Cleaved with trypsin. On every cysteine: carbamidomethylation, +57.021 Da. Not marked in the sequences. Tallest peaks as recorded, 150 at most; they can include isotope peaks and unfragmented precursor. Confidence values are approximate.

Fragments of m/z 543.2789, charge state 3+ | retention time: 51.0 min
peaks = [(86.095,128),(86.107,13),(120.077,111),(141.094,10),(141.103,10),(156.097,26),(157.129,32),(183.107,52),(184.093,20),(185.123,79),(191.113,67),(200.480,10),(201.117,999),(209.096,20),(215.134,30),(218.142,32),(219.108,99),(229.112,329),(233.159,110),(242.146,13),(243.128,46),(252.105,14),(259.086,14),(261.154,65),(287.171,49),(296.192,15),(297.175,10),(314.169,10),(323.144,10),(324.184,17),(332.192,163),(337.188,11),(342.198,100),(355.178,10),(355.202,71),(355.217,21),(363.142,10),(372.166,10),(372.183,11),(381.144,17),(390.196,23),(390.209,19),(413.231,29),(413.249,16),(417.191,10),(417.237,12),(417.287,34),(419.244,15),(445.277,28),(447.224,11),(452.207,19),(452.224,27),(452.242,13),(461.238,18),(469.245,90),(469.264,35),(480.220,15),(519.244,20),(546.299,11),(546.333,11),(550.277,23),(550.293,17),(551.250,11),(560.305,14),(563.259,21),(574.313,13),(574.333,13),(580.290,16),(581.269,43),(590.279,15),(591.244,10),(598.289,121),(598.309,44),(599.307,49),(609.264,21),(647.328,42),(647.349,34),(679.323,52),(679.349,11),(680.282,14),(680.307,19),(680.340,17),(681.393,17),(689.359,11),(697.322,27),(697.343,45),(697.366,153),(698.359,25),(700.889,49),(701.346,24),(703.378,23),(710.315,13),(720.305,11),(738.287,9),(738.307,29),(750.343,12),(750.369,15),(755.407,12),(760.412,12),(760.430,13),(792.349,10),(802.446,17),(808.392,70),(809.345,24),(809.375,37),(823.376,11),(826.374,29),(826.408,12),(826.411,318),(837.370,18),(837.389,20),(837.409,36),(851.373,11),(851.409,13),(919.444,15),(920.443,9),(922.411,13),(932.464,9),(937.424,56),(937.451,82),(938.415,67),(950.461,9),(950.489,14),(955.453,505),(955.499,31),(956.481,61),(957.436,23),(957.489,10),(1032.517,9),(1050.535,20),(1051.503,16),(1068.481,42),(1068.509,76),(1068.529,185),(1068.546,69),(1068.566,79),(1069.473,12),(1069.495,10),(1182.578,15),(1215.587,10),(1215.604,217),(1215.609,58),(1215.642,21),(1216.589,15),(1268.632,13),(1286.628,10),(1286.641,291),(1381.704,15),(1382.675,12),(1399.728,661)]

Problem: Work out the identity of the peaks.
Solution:
86.095 imm L/I
120.077 imm F
201.117 a2+
215.134 int(LE-CO)
218.142 y2+
219.108 int(AF)
229.112 b2+
243.128 int(LE)
252.105 int(NH)
261.154 int(FL)
323.144 int(NHA)
324.184 b3-H2O+
332.192 int(LAF)
342.198 b3+
355.202 y3+
363.142 int(ENH-H2O)
381.144 int(ENH)
390.196 int(FLE)
413.231 b4+
445.277 int(ILAF)
452.224 y4-NH3+
461.238 int(AFLE)
469.245 y4+
480.220 int(VENH)
519.244 int(FLEE)
560.305 b5+
580.290 y5-H2O+
581.269 y5-NH3+
598.289 y5+
599.307 y10-H2O++
679.349 y6-H2O+
680.340 y6-NH3+
697.343 b12-NH3++
697.366 y6+
698.359 y6+ isotope
802.446 b7+
808.392 y7-H2O+
809.375 y7-NH3+
826.411 y7+
937.451 y8-H2O+
938.415 y8-NH3+
955.453 y8+
1050.535 y9-H2O+
1051.503 y9-NH3+
1068.529 y9+
1215.604 y10+
1216.589 y10+ isotope
1268.632 y11-H2O+
1286.641 y11+
1381.704 y12-H2O+
1382.675 y12-NH3+
1399.728 y12+

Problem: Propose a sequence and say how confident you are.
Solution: DILAFLEEVENHAK
ID confidence: 0.99
Probable co-eluting peptide: AGILVWDLITEVNGK (3+), giving b3+ 242.146, y4+ 417.237, y6+ 647.328, b7+ 755.407, y7+ 760.412